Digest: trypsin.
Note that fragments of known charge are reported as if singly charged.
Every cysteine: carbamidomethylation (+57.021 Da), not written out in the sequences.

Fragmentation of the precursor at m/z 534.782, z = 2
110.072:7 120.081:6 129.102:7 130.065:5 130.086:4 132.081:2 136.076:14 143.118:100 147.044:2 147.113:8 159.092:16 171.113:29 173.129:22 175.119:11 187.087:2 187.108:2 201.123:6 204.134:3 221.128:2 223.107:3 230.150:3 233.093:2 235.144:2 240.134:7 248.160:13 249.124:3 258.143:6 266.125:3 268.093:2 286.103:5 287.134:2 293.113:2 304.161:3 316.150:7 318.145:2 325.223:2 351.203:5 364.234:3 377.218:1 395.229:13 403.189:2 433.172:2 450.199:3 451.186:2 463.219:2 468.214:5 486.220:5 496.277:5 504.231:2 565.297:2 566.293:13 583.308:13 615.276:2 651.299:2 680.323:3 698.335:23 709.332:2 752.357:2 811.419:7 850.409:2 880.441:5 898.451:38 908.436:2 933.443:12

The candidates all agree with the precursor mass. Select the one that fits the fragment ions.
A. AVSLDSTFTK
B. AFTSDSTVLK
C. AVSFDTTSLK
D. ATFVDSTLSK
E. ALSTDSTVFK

A fits best.

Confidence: 0.99
Peak assignments: 143.12 is a2; 898.45 is y8; 171.11 is b2; 698.34 is y6; 173.13 is int. SL-CO; 248.16 is y2; 583.31 is y5; 395.23 is y3; 147.11 is y1; 811.42 is y7; 129.10 is y1-H2O; 316.15 is int. SLD; 240.13 is b3-H2O; 201.12 is int. SL; 258.14 is b3; 120.08 is imm F; 496.28 is y4; 880.44 is y8-H2O; 130.09 is y1-NH3; 249.12 is int. TF; 680.32 is y6-H2O; 230.15 is a3; 187.11 is int. VS; 451.19 is int. DSTF; 221.13 is int. TF-CO; 565.30 is y5-H2O; 377.22 is y3-H2O